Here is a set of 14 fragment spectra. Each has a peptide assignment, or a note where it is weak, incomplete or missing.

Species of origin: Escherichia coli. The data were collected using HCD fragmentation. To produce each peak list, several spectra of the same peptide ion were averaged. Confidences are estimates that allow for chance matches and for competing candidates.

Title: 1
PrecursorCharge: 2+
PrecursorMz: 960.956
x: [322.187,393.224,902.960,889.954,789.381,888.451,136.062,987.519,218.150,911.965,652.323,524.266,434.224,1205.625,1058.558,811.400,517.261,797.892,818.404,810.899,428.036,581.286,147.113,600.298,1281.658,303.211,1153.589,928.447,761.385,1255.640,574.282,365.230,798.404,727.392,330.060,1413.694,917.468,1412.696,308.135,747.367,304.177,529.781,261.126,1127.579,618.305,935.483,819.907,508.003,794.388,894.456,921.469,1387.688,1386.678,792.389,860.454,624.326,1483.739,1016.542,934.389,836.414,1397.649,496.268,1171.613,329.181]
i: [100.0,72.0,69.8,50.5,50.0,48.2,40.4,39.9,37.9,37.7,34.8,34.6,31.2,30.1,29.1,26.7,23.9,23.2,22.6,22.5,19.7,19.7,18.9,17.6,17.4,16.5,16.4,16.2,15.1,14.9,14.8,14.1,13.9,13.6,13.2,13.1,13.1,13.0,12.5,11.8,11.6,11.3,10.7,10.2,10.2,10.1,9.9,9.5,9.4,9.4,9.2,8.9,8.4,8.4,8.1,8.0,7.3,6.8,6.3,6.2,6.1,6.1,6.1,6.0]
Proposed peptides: {"LAHAMGAHVVAFTT(ph)SEAK": "likely", "LAHAMGAHVVAFT(ph)TSEAK": "long shot"}
The peaks do not settle the modification site.
From protein: Aldehyde reductase YahK (yahK, P75691)
Assignments (top candidate): 147.11: y1 | 218.15: y2 | 304.18: b3-H2O | 322.19: b3 | 329.18: y3-H2O | 365.23: a4 | 393.22: b4 | 434.22: y4 | 496.27: a5 | 517.26: y5-H3PO4 | 524.27: b5 | 529.78: b11++ | 581.29: b6 | 618.31: y6-H3PO4 | 624.33: a7 | 652.32: b7 | 761.39: a8 | 789.38: b8 | 819.91: y16-H3PO4++ | 836.41: y8-H3PO4 | 860.45: a9 | 888.45: b9 | 911.97: prec-H3PO4++ | 934.39: y8 | 935.48: y9-H3PO4 | 987.52: b10 | 1058.56: b11 | 1171.61: y11-H3PO4 | 1205.63: b12 | 1397.65: y13

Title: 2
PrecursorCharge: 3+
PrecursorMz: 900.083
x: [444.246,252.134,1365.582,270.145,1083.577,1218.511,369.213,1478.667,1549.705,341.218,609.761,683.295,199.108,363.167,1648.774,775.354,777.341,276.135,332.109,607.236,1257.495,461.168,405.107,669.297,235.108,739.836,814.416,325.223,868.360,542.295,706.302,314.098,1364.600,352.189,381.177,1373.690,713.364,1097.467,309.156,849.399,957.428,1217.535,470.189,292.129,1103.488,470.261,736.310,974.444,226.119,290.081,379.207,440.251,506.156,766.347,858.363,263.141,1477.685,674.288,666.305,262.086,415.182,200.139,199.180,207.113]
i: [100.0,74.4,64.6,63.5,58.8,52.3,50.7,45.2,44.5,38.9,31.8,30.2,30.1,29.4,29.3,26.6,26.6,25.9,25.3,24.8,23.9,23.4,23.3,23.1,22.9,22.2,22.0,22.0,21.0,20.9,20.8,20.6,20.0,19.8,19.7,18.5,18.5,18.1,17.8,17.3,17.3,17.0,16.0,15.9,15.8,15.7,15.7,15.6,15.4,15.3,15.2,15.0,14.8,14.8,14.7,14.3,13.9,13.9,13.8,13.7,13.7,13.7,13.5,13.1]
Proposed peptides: {"KPVN(deam)SWTC(cam)EDFLAVDESFQPTAVG": "near certain"}
Formula: C120H176N28O41S
Monoisotopic mass: 2697.2268 Da
From protein: Acid stress chaperone HdeA (hdeA, P0AES9)
Residues whose order the peaks leave open: K1-V3, S5-W6, D15-Q19, P20-G24
Assignments: 252.13: internal PTA-H2O | 270.15: internal PTA | 314.10: internal DES-H2O | 325.22: b3 | 332.11: internal DES | 363.17: internal SFQ | 369.21: internal PTAV | 405.11: internal C(cam)ED | 415.18: internal AVDE | 440.25: b4 | 444.25: y5 | 506.16: internal TC(cam)ED | 609.76: b10++ | 674.29: b11-H2O++ | 683.30: b11++ | 713.36: b6 | 739.84: b12++ | 766.35: b13-H2O++ | 775.35: b13++ | 814.42: b7 | 974.44: b8 | 1103.49: b9 | 1218.51: b10 | 1365.58: b11 | 1478.67: b12 | 1549.71: b13 | 1648.77: b14

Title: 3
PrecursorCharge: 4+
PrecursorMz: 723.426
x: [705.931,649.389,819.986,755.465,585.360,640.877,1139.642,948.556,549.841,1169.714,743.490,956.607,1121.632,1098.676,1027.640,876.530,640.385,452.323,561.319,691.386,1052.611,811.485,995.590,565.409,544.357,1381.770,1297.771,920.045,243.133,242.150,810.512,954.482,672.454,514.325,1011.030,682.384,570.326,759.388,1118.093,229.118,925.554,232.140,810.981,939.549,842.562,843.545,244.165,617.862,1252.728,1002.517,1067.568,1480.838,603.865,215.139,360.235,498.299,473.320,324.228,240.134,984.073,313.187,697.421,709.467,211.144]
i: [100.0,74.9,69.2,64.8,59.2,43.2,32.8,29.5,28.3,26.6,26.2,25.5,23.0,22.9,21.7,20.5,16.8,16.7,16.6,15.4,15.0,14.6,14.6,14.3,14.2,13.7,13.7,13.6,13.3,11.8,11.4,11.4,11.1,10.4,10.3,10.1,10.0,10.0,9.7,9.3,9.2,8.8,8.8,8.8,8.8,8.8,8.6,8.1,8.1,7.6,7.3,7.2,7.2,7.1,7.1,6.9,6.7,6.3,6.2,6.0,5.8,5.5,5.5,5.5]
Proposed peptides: {"KPLIISGTNAGSLEVIQAAANVAKALKGR": "near certain"}
Formula: C127H224N38O38
Monoisotopic mass: 2889.6764 Da
From protein: NADH-quinone oxidoreductase subunit G (nuoG, P33602)
Residues whose order the peaks leave open: K1-I4, S6-G7, G28-R29
Assignments: 211.14: internal PL | 215.14: internal LE-CO | 229.12: internal EV | 232.14: y2 | 242.15: internal IQ | 243.13: internal LE | 313.19: internal IQA | 324.23: internal PLI | 360.24: y3 | 452.32: b4 | 473.32: y4 | 498.30: b10++ | 514.33: y10++ | 544.36: y5 | 549.84: y11++ | 561.32: b12-H2O++ | 565.41: b5 | 570.33: b12++ | 585.36: y12++ | 617.86: b13-H2O++ | 640.88: y13-NH3++ | 649.39: y13++ | 672.45: y6 | 682.38: b14-H2O++ | 691.39: b14++ | 697.42: y14-NH3++ | 705.93: y14++ | 709.47: b7 | 743.49: y7 | 755.47: y15++ | 810.51: b8 | 810.98: y16-H2O++ | 811.49: y16-H2O++ isotope | 819.99: y16++ | 842.56: y8 | 876.53: y17++ | 920.05: y18++ | 948.56: y19++ | 956.61: y9 | 984.07: y20++ | 995.59: b10 | 1027.64: y10 | 1052.61: b11 | 1098.68: y11 | 1121.63: b12-H2O | 1139.64: b12 | 1169.71: y12 | 1252.73: b13 | 1297.77: y13 | 1381.77: b14 | 1480.84: b15

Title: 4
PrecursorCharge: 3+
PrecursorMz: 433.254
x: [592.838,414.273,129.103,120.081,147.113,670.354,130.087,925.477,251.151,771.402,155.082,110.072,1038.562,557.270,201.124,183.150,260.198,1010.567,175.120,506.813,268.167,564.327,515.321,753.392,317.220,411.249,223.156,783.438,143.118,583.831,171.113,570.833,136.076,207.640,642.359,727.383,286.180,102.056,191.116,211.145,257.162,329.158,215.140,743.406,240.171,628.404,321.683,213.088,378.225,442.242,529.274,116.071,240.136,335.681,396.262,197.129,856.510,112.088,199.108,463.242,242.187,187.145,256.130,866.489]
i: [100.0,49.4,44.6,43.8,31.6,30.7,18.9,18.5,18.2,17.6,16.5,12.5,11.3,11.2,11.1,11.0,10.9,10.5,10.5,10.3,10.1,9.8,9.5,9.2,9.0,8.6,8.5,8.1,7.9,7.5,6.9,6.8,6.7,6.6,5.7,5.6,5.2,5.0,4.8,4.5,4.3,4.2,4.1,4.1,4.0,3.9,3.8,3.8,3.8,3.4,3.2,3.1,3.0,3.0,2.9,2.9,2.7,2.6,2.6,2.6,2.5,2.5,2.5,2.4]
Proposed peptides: {"LGDRVEITPGLK": "near certain"}
Formula: C57H100N16O18
Monoisotopic mass: 1296.7402 Da
Residues whose order the peaks leave open: V5-E6
Assignments: 102.06: Imm-E | 112.09: Imm-R-NH3 | 129.10: y1-H2O | 130.09: y1-NH3 | 143.12: a2 | 147.11: y1 | 155.08: internal PG | 171.11: b2 | 187.15: internal IT-CO | 197.13: internal IT-H2O | 199.11: internal TP | 207.64: y4++ | 215.14: internal IT | 242.19: y2-H2O | 256.13: internal TPG | 260.20: y2 | 268.17: internal PGL | 317.22: y3 | 329.16: internal GDR | 335.68: b6++ | 396.26: y4-H2O | 414.27: y4 | 442.24: b4 | 506.81: y9++ | 515.32: y5 | 564.33: y10++ | 583.83: y11-H2O++ | 592.84: y11++ | 628.40: y6 | 642.36: a6 | 670.35: b6 | 783.44: b7 | 856.51: y8 | 1010.57: a10 | 1038.56: b10

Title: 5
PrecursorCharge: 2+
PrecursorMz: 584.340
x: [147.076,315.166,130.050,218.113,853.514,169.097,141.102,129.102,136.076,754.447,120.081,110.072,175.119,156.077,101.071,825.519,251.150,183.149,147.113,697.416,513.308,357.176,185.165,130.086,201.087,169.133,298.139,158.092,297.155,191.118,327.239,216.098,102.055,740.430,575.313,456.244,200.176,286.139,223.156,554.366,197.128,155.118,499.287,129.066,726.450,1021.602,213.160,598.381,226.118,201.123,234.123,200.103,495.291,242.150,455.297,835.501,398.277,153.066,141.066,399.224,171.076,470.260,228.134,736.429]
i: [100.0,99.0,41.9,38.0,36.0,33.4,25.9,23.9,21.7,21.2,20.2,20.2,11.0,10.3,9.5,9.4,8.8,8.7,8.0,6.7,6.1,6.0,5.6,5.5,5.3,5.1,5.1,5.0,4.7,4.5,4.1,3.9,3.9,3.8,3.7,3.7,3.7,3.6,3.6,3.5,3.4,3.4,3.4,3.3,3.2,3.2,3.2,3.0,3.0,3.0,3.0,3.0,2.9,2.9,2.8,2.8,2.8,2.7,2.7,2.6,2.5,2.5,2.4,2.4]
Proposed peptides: {"KVVADIAGVPAQ": "near certain"}
Formula: C52H90N14O16
Monoisotopic mass: 1166.6659 Da
From protein: Small ribosomal subunit protein uS3 (rpsC, P0A7V3)
Residues whose order the peaks leave open: K1-V3, I6-G8
Assignments: 101.07: Imm-Q | 129.07: y1-H2O | 130.05: y1-NH3 | 141.10: internal PA-CO | 147.08: y1 | 169.10: internal PA | 169.13: internal VP-CO | 197.13: internal VP | 200.10: y2-H2O | 200.18: a2 | 201.09: y2-NH3 | 218.11: y2 | 228.13: internal AGV | 242.15: internal IAG | 286.14: internal VAD | 297.16: y3-H2O | 298.14: y3-NH3 | 315.17: y3 | 327.24: b3 | 357.18: internal DIAG | 398.28: b4 | 399.22: internal VADI | 495.29: b5-H2O | 513.31: b5 | 726.45: a8 | 736.43: b8-H2O | 754.45: b8 | 825.52: a9 | 835.50: b9-H2O | 853.51: b9 | 1021.60: b11

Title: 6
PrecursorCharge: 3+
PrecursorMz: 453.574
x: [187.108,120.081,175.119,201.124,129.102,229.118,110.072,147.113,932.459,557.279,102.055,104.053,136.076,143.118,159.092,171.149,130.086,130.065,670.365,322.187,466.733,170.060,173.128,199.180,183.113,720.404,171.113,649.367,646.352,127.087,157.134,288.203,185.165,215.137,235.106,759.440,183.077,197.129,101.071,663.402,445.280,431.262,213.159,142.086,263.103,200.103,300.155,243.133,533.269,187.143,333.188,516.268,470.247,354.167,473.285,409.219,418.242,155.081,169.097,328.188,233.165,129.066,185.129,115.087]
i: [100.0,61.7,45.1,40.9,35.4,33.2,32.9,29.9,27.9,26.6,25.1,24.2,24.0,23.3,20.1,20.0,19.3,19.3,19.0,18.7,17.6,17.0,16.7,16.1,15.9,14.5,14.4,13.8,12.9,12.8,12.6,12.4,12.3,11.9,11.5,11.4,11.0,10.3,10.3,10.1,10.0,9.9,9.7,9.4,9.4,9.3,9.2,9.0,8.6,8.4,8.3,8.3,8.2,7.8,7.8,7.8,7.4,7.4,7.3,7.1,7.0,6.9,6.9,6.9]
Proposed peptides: {"LDVVN(deam)FISHGTR": "near certain"}
Formula: C60H95N17O19
Monoisotopic mass: 1357.6990 Da
From protein: ATP-dependent Clp protease ATP-binding subunit ClpA (clpA, P0ABH9)
Residues whose order the peaks leave open: L1-D2, G10-T11
Assignments: 110.07: Imm-H | 120.08: Imm-F | 175.12: y1 | 201.12: a2 | 229.12: b2 | 328.19: b3 | 333.19: y3 | 409.22: y7++ | 466.73: y8++ | 470.25: y4 | 516.27: y9++ | 533.27: b10-H2O++ | 557.28: y5 | 670.37: y6 | 932.46: y8

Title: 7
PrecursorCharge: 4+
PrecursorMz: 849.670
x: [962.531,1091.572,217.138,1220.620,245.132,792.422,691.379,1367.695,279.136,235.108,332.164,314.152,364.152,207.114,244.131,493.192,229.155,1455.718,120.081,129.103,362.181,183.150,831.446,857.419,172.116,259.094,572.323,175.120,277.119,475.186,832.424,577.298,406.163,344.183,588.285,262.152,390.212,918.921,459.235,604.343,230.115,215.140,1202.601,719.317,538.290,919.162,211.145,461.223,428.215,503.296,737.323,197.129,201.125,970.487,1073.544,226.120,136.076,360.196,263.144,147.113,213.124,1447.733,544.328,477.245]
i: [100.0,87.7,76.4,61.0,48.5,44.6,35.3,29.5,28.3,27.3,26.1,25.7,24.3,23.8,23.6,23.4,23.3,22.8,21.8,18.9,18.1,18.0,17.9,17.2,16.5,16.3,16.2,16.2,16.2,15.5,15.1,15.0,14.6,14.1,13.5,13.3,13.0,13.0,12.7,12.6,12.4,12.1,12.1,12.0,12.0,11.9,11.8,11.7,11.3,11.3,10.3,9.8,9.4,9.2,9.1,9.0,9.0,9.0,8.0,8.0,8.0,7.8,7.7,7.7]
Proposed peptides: {"LFDREVEGFGEVFRM(ox)LSFEEIGTSTLQSR": "very likely"}
Formula: C150H231N39O49S
Monoisotopic mass: 3394.6504 Da
From protein: Molybdenum cofactor biosynthesis protein B (moaB, P0AEZ9)
Residues whose order the peaks leave open: L1-S17, I21-G22
Assignments: 120.08: Imm-F | 175.12: y1 | 197.13: internal TL-H2O | 201.13: internal LS | 207.11: internal SF-CO | 215.14: internal TL | 235.11: internal SF | 259.09: internal EE | 262.15: y2 | 277.12: internal FE | 364.15: internal SFE | 390.21: y3 | 406.16: internal FEE | 493.19: internal SFEE | 503.30: y4 | 604.34: y5 | 691.38: y6 | 792.42: y7 | 832.42: y8-NH3 | 962.53: y9 | 1091.57: y10 | 1202.60: y11-H2O | 1220.62: y11 | 1367.70: y12

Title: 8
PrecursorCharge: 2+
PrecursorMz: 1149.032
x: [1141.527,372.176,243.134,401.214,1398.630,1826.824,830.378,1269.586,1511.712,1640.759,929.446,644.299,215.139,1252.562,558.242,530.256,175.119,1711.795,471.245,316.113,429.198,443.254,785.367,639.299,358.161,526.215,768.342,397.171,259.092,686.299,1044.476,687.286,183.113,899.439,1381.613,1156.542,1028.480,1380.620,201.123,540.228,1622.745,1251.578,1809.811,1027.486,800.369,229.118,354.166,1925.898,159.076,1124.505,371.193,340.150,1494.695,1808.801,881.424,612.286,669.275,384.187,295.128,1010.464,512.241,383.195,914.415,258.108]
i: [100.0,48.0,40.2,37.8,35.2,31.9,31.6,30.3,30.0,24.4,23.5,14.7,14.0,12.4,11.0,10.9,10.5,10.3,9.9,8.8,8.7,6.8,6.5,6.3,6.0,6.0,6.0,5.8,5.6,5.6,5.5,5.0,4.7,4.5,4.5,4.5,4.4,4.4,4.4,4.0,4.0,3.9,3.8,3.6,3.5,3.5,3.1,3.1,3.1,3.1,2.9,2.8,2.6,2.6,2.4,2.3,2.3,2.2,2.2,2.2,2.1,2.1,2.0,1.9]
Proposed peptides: {"LEEVN(deam)AELEQPDVWNEPER": "near certain"}
Formula: C99H149N25O38
Monoisotopic mass: 2296.0495 Da
From protein: Peptide chain release factor RF2 (prfB, P07012)
Residues whose order the peaks leave open: L1-E2, P17-E18
Assignments: 175.12: y1 | 201.12: internal EV-CO | 215.14: a2 | 229.12: internal EV | 243.13: b2 | 258.11: internal EQ | 259.09: internal EE | 316.11: internal N(deam)AE | 340.15: internal EEV-H2O | 354.17: b3-H2O | 358.16: internal EEV | 371.19: internal LEQ | 372.18: b3 | 384.19: y3-NH3 | 401.21: y3 | 429.20: internal N(deam)AEL | 443.25: a4 | 471.25: b4 | 512.24: y4-H2O | 530.26: y4 | 612.29: internal PDVWN | 639.30: b6-H2O | 644.30: y5 | 768.34: b7-H2O | 830.38: y6 | 881.42: b8-H2O | 899.44: b8 | 929.45: y7 | 1010.46: b9-H2O | 1028.48: b9 | 1044.48: y8 | 1124.51: y9-NH3 | 1141.53: y9 | 1156.54: b10 | 1251.58: y10-H2O | 1252.56: y10-NH3 | 1269.59: y10 | 1380.62: y11-H2O | 1381.61: y11-NH3 | 1398.63: y11 | 1494.70: y12-NH3 | 1511.71: y12 | 1622.75: y13-H2O | 1640.76: y13 | 1711.80: y14 | 1808.80: y15-H2O | 1809.81: y15-H2O isotope | 1826.82: y15 | 1925.90: y16

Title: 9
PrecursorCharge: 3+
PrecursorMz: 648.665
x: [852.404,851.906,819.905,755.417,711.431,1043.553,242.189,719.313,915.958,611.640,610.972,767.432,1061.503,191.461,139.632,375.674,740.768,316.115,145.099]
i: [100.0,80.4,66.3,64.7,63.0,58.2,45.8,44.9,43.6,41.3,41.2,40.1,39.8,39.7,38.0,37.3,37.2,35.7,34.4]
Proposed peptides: {"LKAEDMAAANAM(ox)ASHLRK": "toss-up", "LKAEDM(ox)AAANAMASHLRK": "long shot"}
The peaks do not settle the modification site.
Assignments (top candidate): 242.19: b2 | 316.12: internal AED | 610.97: y17+++ | 711.43: y6 | 819.91: y16-CH4SO++ | 851.91: y16++ | 852.40: y16++ isotope | 915.96: y17++ | 1043.55: y9

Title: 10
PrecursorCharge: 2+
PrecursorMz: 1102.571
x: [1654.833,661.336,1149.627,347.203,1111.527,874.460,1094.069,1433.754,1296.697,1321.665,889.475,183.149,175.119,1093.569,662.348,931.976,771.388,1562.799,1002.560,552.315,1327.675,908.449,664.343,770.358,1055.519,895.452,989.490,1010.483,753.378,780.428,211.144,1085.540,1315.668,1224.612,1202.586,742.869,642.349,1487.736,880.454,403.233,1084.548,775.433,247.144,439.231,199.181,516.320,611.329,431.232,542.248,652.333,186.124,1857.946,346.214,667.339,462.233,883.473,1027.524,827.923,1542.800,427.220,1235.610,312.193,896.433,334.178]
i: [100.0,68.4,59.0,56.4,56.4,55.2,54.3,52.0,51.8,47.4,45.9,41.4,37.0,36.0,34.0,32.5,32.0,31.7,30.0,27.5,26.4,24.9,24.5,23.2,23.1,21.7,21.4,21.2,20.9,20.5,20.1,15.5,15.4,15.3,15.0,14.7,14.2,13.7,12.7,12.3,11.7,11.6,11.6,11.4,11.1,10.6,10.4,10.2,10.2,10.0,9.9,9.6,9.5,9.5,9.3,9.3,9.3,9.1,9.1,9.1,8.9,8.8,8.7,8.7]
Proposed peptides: {"LLDDGKEHFFINISLDTAR": "near certain"}
Formula: C99H154N26O31
Monoisotopic mass: 2203.1273 Da
From protein: Uncharacterized protein YncE (yncE, P76116)
Residues whose order the peaks leave open: G5-K6, S14-L15, T17-A18
Assignments: 175.12: y1 | 186.12: internal GK | 199.18: a2 | 347.20: y3 | 462.23: y4 | 642.35: b6 | 662.35: y6 | 753.38: b7-H2O | 771.39: b7 | 775.43: y7 | 874.46: y15++ | 880.45: a8 | 889.48: y8 | 908.45: b8 | 931.98: y16++ | 989.49: y17++ | 1002.56: y9 | 1027.52: a9 | 1055.52: b9 | 1093.57: prec-H2O++ | 1094.07: prec-NH3++ | 1149.63: y10 | 1202.59: b10 | 1296.70: y11 | 1315.67: b11 | 1433.75: y12 | 1542.80: b13 | 1562.80: y13 | 1857.95: b16

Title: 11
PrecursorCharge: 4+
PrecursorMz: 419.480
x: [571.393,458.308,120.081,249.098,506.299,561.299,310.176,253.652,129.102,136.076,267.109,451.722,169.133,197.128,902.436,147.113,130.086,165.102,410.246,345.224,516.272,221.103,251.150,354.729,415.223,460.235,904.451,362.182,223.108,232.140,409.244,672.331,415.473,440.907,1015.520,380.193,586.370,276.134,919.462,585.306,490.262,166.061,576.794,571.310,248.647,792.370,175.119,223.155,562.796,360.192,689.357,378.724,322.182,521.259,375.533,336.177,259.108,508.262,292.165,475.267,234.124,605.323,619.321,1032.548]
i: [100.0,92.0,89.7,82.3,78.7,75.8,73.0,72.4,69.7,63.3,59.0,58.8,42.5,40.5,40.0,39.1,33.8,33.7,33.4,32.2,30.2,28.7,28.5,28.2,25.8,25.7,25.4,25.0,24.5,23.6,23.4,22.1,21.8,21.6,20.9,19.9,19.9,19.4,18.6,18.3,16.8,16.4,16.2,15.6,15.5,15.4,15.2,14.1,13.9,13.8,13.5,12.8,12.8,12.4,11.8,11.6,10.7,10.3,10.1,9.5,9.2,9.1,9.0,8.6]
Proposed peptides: {"KLRDQYDLHPVYK": "near certain"}
Formula: C77H119N21O21
Monoisotopic mass: 1673.8889 Da
From protein: Carbamoyl phosphate synthase large chain (carB, P00968)
Residues whose order the peaks leave open: L2-D7
Assignments: 129.10: y1-H2O | 130.09: y1-NH3 | 136.08: Imm-Y | 147.11: y1 | 248.65: b4-NH3++ | 253.65: y4++ | 292.17: y2-H2O | 310.18: y2 | 322.18: y5++ | 360.19: internal PVY | 378.72: y6++ | 409.24: y3 | 415.22: prec-NH3++++ | 415.47: prec-NH3++++ isotope | 451.72: b7-NH3++ | 460.24: b7++ | 506.30: y4 | 508.26: b8-NH3++ | 516.27: y12+++ | 576.79: b9-NH3++ | 585.31: b9++ | 902.44: b7-NH3 | 919.46: b7 | 1015.52: b8-NH3 | 1032.55: b8

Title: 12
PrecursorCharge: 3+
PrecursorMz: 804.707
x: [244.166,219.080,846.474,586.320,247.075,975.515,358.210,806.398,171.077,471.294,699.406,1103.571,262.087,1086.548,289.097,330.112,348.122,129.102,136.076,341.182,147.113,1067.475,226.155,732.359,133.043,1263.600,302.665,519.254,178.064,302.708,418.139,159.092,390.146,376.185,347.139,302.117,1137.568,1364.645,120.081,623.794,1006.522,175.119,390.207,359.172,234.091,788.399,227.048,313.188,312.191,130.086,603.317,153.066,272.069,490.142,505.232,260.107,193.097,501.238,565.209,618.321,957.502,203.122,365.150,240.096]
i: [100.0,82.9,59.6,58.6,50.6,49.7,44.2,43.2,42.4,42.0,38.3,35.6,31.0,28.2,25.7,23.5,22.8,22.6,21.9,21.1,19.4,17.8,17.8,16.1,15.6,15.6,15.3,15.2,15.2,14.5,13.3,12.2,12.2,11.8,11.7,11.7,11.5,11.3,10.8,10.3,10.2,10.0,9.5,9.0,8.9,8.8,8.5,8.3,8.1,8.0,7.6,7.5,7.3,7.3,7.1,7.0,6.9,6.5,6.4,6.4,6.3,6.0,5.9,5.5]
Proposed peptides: {"LAAN(deam)ESAKDM(ox)TC(cam)QEFIDLNPK": "near certain"}
Formula: C101H162N26O38S2
Monoisotopic mass: 2411.0985 Da
From protein: Acid stress chaperone HdeB (hdeB, P0AET2)
Residues whose order the peaks leave open: L1-M10
Assignments: 120.08: Imm-F | 129.10: y1-H2O | 130.09: y1-NH3 | 133.04: Imm-C(cam) | 147.11: y1 | 226.16: y2-H2O | 234.09: internal TC(cam)-CO | 244.17: y2 | 262.09: internal TC(cam) | 289.10: internal C(cam)Q | 341.18: y3-NH3 | 358.21: y3 | 376.19: internal FID | 390.15: internal TC(cam)Q | 390.21: internal EFI | 418.14: internal C(cam)QE | 471.29: y4 | 505.23: internal EFID | 565.21: internal C(cam)QEF | 586.32: y5 | 623.79: y10-NH3++ | 699.41: y6 | 846.47: y7 | 957.50: y8-H2O | 975.52: y8 | 1086.55: y9-NH3 | 1103.57: y9 | 1263.60: y10 | 1364.65: y11

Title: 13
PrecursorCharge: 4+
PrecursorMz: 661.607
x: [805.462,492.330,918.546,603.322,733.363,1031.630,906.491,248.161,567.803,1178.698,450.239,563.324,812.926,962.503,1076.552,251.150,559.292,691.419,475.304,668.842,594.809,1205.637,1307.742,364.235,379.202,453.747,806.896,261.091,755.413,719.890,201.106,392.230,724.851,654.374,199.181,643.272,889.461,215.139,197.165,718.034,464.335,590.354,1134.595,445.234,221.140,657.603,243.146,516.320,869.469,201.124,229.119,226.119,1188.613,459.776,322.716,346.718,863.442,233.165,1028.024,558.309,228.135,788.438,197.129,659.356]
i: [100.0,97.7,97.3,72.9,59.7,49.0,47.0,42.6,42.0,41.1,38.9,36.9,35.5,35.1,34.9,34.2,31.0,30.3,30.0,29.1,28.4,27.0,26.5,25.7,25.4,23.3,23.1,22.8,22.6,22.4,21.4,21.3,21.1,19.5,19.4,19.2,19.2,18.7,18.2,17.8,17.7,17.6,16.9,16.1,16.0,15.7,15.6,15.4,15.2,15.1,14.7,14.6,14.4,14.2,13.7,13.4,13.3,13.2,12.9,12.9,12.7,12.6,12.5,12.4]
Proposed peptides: {"KIIHPMGEIDAMEFLINKLAMTK": "near certain"}
Formula: C119H199N29O32S3
Monoisotopic mass: 2642.3998 Da
From protein: Transcription termination factor Rho (rho, P0AG30)
Residues whose order the peaks leave open: K1-H4, G7-E8, T22-K23
Assignments: 201.12: internal ID-CO | 228.14: internal IN | 229.12: internal ID | 243.15: internal NK | 248.16: y2 | 251.15: internal IH | 261.09: internal ME | 364.24: internal IIH | 379.20: y3 | 445.23: b8-NH3++ | 450.24: y4 | 453.75: b8++ | 459.78: y8++ | 464.34: a4 | 475.30: b4-NH3 | 492.33: b4 | 516.32: y9++ | 559.29: b10-NH3++ | 563.32: y5 | 567.80: b10++ | 594.81: b11-NH3++ | 603.32: b11++ | 643.27: internal PMGEID | 654.37: y11++ | 668.84: b12++ | 691.42: y6 | 718.03: y19+++ | 719.89: y12++ | 724.85: b13-NH3++ | 733.36: b13++ | 755.41: y13++ | 788.44: y7-NH3 | 805.46: y7 | 806.90: b14++ | 812.93: y14++ | 863.44: b15++ | 869.47: y15++ | 889.46: b8-NH3 | 906.49: b8 | 918.55: y8 | 962.50: y17++ | 1028.02: y18++ | 1031.63: y9 | 1076.55: y19++ | 1134.60: b10 | 1178.70: y10 | 1188.61: b11-NH3 | 1205.64: b11 | 1307.74: y11

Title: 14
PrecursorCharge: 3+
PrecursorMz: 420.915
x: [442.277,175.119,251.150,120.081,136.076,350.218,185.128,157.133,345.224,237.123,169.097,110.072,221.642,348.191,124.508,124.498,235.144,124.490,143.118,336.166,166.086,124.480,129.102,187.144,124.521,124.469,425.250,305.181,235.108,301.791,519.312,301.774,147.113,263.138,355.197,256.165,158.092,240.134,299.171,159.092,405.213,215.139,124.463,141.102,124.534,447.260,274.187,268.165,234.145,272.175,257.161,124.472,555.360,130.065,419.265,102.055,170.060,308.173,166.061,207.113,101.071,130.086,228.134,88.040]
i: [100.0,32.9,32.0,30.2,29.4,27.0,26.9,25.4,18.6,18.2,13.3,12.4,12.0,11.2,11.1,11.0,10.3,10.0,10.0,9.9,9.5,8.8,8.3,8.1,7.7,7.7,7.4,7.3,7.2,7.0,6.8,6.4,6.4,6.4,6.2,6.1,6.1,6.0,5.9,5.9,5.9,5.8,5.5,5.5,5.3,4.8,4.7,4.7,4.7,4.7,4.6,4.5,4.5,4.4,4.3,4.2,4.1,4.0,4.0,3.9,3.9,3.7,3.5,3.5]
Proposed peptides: {"LAYVASTLPAVR": "near certain"}
Formula: C58H97N15O16
Monoisotopic mass: 1259.7238 Da
From protein: Probable HTH-type transcriptional regulator LrhA (lrhA, P36771)
Residues whose order the peaks leave open: L1-A2, A5-T7
Assignments: 136.08: Imm-Y | 141.10: internal PA-CO | 157.13: a2 | 158.09: y1-NH3 | 169.10: internal PA | 175.12: y1 | 185.13: b2 | 187.14: internal TL-CO | 207.11: internal AY-CO | 215.14: internal TL | 221.64: y4++ | 235.11: internal AY | 235.14: internal YV-CO | 257.16: y2-NH3 | 263.14: internal YV | 268.17: internal PAV | 274.19: y2 | 305.18: y9+++ | 345.22: y3 | 348.19: b3 | 405.21: internal AYVA | 419.27: a4 | 425.25: y4-NH3 | 442.28: y4 | 447.26: b4 | 555.36: y5